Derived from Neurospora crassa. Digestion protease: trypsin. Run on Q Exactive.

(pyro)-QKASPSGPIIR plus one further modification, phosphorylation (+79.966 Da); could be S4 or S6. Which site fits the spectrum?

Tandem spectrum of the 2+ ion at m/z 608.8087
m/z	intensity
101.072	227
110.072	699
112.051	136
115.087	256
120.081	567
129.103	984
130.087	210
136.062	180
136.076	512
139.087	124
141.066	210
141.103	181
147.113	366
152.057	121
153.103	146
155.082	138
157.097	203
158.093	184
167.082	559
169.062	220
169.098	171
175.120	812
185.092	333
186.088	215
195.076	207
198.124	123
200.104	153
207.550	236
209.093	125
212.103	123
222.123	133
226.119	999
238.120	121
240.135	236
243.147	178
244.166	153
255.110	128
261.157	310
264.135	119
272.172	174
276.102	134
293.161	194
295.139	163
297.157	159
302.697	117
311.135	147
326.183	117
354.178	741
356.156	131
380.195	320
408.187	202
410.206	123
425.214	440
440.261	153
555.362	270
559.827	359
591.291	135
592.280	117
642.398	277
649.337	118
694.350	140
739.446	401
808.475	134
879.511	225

The fragment evidence, y6 at 642.398 and y7 at 739.446, agrees with S4 but not with S6. With the modification at S4, the peptide reads (pyro)-QKAS(ph)PSGPIIR.

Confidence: almost certain
Fragment matches: 175.12 = y1 +R, 555.36 = y5, 642.40 = y6 +S, 739.45 = y7 +P, 240.14 = b2 +(pyro)-QK, 158.09 = y1-NH3, 808.48 = y8-H3PO4, 879.51 = y9-H3PO4, 440.26 = y9-H3PO4^2, 222.12 = b2-H2O, 293.16 = b3-H2O, 380.20 = b4-H3PO4, 559.83 = p-H3PO4^2, 101.07 = imm Q